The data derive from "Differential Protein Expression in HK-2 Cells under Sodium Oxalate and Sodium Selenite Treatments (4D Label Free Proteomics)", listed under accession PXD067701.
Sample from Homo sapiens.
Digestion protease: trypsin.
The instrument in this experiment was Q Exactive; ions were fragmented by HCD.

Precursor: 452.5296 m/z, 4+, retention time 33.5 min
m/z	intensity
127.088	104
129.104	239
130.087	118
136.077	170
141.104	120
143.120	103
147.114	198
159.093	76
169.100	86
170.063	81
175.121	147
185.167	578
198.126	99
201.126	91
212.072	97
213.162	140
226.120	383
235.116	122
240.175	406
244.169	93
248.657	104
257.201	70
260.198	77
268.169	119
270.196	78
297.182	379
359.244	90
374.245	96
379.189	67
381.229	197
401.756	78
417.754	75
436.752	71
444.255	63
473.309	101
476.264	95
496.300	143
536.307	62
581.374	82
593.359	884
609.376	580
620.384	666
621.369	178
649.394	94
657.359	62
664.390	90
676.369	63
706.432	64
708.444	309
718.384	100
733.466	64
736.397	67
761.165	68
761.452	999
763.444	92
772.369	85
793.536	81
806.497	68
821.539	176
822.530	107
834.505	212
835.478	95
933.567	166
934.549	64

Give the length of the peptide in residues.
Number of residues: 16.

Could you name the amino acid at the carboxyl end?
That is arginine (R).

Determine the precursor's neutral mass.
With 1.00728 as the proton mass, (m/z − 1.00728) × 4 = 1806.089 Da.

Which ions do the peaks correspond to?
y1 175.121, y3 359.244, y4 496.300, y4 2+ 248.657, y5 593.359, y5 2+ 297.182, y6 664.390, y7 761.452, y7 2+ 381.229, b2 213.162, b7 821.539, y8-NH3 2+ 436.752, a2 185.167, a7 793.536

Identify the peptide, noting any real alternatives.
IVIRPLEPQPAPHLAR, probability 99%

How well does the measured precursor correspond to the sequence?
The calculated m/z equals 452.5230; accordingly, the error equals +14.6 ppm.

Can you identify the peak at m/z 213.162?
m/z 213.162 is identified as b2, representing the first 2 residues (IV), charge 1+.

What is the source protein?
116 kDa U5 small nuclear ribonucleoprotein component (EFTUD2, Q15029), residues 916 to 931.